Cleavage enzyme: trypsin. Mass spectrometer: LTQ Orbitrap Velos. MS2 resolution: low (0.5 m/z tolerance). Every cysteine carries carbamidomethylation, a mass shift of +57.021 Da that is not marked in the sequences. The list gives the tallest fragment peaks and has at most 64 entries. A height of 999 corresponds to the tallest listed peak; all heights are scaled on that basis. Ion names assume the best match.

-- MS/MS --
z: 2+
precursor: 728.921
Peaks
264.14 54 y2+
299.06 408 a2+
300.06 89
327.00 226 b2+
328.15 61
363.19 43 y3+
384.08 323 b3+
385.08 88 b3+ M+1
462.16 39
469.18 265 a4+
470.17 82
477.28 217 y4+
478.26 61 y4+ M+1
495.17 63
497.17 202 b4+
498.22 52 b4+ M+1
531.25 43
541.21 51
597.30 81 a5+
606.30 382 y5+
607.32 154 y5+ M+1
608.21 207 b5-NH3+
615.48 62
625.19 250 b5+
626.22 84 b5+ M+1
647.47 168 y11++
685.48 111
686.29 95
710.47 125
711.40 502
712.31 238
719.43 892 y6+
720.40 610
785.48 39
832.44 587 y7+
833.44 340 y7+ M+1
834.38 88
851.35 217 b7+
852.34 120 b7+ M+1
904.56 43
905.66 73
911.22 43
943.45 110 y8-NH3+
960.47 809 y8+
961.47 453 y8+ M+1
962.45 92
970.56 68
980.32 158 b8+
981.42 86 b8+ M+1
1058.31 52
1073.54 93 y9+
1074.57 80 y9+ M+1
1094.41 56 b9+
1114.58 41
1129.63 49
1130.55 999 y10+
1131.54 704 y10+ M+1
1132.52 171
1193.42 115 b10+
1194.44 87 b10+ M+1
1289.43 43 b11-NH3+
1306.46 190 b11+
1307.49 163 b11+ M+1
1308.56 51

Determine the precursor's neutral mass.
In daltons, 1455.827, from (m/z − 1.00728) × 2.

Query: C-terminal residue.
Lysine, K.

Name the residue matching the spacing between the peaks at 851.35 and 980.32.
The distance between the peaks is 128.97, which fits the residue mass of glutamate (E), 129.04.

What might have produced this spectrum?
YYGLQILENVIK(+4) [99%]

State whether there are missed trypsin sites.
No site was missed.

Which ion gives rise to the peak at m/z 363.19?
The peak at m/z 363.19 belongs to y3+, i.e. the last 3 residues (VIK), charge 1+.

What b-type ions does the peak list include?
b2, b3, b4, b5, b7, b8, b9, b10 and b11.

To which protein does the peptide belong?
Exportin-1 (XPO1, O14980), residues 77 to 88.